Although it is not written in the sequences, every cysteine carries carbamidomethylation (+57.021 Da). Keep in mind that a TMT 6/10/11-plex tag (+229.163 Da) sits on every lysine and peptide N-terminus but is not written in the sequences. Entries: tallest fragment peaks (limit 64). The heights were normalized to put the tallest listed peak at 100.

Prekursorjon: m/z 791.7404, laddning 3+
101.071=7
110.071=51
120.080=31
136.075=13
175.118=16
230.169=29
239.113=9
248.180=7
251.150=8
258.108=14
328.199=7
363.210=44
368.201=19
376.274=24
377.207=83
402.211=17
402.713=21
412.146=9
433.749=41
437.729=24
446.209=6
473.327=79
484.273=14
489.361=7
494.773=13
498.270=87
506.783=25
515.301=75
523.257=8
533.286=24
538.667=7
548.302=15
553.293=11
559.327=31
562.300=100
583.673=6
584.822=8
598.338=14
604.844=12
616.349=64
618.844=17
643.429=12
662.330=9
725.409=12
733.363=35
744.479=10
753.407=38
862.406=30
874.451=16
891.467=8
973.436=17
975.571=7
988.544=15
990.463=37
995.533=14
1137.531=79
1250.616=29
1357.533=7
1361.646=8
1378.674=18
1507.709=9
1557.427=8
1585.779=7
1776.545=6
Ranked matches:
1. GLDTHLEQIFQEAEGMVAR (very strong, 99%)
PTMs: only the fixed ones
Chemical formula: C100[13C]4H166N27[15N]O33S
Intensity explained: 69%
Protein match: Spectrin beta chain (SPTB, A0ABI8ABE0)
Observed mass: 2372.199 Da
Fragment annotation: 175.118 -> y1 | 533.286 -> y5 | 662.330 -> y6 | 733.363 -> y7 | 862.406 -> y8 | 990.463 -> y9 | 1137.531 -> y10 | 1250.616 -> y11 | 1378.674 -> y12 | 1507.709 -> y13 | 515.301 -> b3 | 616.349 -> b4 | 753.407 -> b5 | 377.207 -> b5++ | 433.749 -> b6++ | 995.533 -> b7 | 498.270 -> b7++ | 562.300 -> b8++ | 618.844 -> b9++ | 328.199 -> y3-NH3 | 973.436 -> y9-NH3 | 1361.646 -> y12-NH3 | 598.338 -> b4-H2O | 368.201 -> b5-H2O++ | 553.293 -> b8-H2O++ | 725.409 -> a5 | 239.113 -> internal-TH | 251.150 -> internal-HL | 258.108 -> internal-EQ | 484.273 -> internal-LEQI | 101.071 -> imm Q | 110.071 -> imm H | 120.080 -> imm F | 230.169 -> tag ion
Probable co-eluting peptide: TLDPM(+15.99)AIFFTSGTTGLPK (3+, m/z 791.10): 376.274 -> y1 | 473.327 -> y2 | 559.327 -> b3 | 643.429 -> y4 | 744.479 -> y5 | 874.451 -> b6

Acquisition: Organism: Felis catus. Recorded for this sample: material: kidney cortex. The peptides come from proteins digested with trypsin. Instrument of acquisition: Orbitrap Fusion Lumos.